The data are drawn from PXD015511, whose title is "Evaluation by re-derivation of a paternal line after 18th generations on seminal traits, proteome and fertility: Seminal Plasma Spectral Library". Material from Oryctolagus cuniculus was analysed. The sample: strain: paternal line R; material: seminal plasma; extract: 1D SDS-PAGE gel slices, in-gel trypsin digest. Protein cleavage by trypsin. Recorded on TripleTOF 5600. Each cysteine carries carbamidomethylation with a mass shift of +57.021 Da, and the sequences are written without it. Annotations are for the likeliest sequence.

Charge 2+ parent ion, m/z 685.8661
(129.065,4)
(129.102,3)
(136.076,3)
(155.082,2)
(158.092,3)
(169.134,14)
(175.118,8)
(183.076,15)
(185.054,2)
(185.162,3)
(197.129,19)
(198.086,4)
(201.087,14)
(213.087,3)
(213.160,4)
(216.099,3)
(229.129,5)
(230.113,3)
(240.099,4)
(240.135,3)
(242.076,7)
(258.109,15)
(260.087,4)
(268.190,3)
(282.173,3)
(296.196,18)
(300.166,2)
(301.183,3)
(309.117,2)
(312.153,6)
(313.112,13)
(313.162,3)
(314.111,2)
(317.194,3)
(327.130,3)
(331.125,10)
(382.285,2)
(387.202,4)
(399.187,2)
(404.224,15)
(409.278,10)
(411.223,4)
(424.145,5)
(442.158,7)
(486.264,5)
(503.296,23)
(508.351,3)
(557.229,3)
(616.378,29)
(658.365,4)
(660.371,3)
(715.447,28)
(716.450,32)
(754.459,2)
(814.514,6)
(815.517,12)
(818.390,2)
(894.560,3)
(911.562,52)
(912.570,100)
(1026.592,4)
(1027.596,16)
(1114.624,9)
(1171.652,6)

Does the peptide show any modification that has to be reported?
Affirmative: acetylation on the N-terminus.

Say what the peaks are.
  129.065 int(AG)
  158.092 y1-NH3
  169.134 int(PV-CO)
  175.118 y1
  183.076 b2-H2O
  197.129 int(PV)
  198.086 int(AGS-H2O)
  201.087 b2
  213.087 int(DP)
  213.160 int(VI)
  216.099 int(AGS)
  229.129 y2-NH3
  230.113 a3
  240.099 b3-H2O
  242.076 int(GSD-H2O)
  258.109 b3
  260.087 int(GSD)
  296.196 int(PVV)
  300.166 y3-NH3
  312.153 int(DPV)
  317.194 y3
  327.130 b4-H2O
  331.125 int(AGSD)
  387.202 y4-NH3
  399.187 int(SDPV)
  404.224 y4
  409.278 int(PVVI)
  411.223 int(DPVV)
  442.158 b5-H2O
  486.264 y5-NH3
  503.296 y5
  508.351 int(PVVIV)
  557.229 b6
  616.378 y6
  715.447 y7
  814.514 y8
  911.562 y9
  1026.592 y10

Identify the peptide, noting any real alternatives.
[Acetyl]-SAGSDPVVIVSAAR - firm, 99%

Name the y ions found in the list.
y1, y3, y4, y5, y6, y7, y8, y9 and y10.

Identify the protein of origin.
Acetyl-CoA acetyltransferase 2 (ACAT2, G1T671), residues 2 to 15.